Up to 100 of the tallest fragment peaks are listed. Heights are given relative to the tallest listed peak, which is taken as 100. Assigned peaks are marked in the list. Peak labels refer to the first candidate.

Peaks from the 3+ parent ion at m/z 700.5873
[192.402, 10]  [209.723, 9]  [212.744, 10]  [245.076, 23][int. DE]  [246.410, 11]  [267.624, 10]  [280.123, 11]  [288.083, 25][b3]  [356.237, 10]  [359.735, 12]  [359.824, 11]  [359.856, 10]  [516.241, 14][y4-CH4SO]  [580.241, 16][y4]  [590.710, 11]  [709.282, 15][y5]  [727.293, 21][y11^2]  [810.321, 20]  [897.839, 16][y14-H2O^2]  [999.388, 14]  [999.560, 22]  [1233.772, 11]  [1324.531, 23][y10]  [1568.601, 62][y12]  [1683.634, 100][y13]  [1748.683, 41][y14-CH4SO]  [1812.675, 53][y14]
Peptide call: DGDEDDEDEENKEEEM(+15.99)R
Probability correct: 90%
Precursor mass error: +0.4 ppm; Share of listed intensity explained: 69%; Cleavages seen: 7 of 16; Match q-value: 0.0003; Order not shown by the fragments: D1-D3, D8-K12, E14-R17

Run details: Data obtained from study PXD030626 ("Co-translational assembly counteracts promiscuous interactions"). The biological source of the sample is Saccharomyces cerevisiae. Experimental condition: material: affinity pull-down eluate. The digestion used trypsin. The instrument in this experiment was Orbitrap Fusion Lumos. The peak lists were processed by MaxQuant, which moves fragments of known charge to their 1+ m/z.